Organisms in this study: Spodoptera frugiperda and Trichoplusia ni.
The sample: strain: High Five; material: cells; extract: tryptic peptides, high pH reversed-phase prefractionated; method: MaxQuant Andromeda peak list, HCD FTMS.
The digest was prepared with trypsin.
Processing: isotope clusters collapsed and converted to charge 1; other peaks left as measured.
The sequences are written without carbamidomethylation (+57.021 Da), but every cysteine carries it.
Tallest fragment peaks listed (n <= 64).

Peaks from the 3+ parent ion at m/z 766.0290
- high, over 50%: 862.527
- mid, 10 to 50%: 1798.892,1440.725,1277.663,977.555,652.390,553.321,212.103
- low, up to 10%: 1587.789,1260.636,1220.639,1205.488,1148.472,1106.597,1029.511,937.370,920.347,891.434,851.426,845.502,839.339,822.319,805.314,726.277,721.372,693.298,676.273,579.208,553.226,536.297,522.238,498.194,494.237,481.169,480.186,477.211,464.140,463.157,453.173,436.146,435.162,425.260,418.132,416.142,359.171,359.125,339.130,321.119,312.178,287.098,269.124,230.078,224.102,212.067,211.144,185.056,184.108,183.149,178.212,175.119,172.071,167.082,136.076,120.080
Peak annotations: 175.119 is y1 | 312.178 is y2 | 425.260 is y3 | 553.321 is y4 | 652.390 is y5 | 862.527 is y7 | 977.555 is y8 | 1106.597 is y9 | 1220.639 is y10 | 1277.663 is y11 | 1440.725 is y12 | 1587.789 is y13 | 851.426 is y14++ | 1798.892 is y15 | 230.078 is b2 | 287.098 is b3 | 498.194 is b5 | 536.297 is y4-NH3 | 845.502 is y7-NH3 | 1260.636 is y11-NH3 | 891.434 is y15-NH3++ | 212.067 is b2-H2O | 480.186 is b5-H2O | 481.169 is b5-NH3 | 839.339 is b8-NH3 | 172.071 is NG internal | 183.149 is PL-CO internal | 184.108 is PN-CO internal | 211.144 is PL internal | 212.103 is PN internal | 269.124 is NGP internal | 359.171 is PNF internal | 416.142 is GNED internal | 522.238 is PNFY internal | 693.298 is PNFYGN internal | 120.080 is Imm-F | 136.076 is Imm-Y
Shortlist: {"DNGPNPNFYGNEDPLVQIHR": "99%"}
Mods: none
Molecular formula: C100H146N30O33
Mass error: -0.7 ppm
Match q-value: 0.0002
Protein match: Formin-like protein 14 (LOC113500858, A0A7E5WA77)